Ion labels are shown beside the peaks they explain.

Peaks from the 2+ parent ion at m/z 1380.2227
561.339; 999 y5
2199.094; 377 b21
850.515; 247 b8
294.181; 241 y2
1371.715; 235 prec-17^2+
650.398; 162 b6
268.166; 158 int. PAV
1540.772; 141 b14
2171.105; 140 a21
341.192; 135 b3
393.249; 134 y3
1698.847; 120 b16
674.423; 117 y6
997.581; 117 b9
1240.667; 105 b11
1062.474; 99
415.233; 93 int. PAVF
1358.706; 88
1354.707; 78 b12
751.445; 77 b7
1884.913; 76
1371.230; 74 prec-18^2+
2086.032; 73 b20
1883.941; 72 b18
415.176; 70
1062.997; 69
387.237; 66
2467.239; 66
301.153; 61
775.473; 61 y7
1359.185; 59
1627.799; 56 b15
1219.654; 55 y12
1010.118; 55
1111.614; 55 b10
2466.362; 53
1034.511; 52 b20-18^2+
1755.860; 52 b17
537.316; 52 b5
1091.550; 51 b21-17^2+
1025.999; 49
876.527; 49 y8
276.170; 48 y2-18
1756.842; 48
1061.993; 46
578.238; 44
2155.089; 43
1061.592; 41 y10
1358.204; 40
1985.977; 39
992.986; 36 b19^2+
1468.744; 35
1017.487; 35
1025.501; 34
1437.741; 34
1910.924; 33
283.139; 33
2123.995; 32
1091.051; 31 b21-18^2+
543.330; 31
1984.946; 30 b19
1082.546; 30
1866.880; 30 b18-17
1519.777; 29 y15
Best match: [+42.0106]-AARPVITVFNENGESAGQTTLPAVFK
Certainty: 99%
Runners-up: none
Formula: C123H195N33O39; Monoisotopic mass: 2758.4290 Da; Precursor mass error: +0.7 ppm; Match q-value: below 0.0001; Source protein: Large ribosomal subunit protein uL4 C-terminal domain-containing protein (NEMVEDRAFT_v1g237610, A7SZ61); Protein positions: 2-27; Organism: Nematostella vectensis; Order not fixed by the main ion series: A1-R3, P4-V5, G13-E14, P22-A23, F25-K26

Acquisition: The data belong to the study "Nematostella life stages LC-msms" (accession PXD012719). Organism(s): Nematostella vectensis. The protease here was trypsin. MS2 spectra: HCD, acquired on Q Exactive.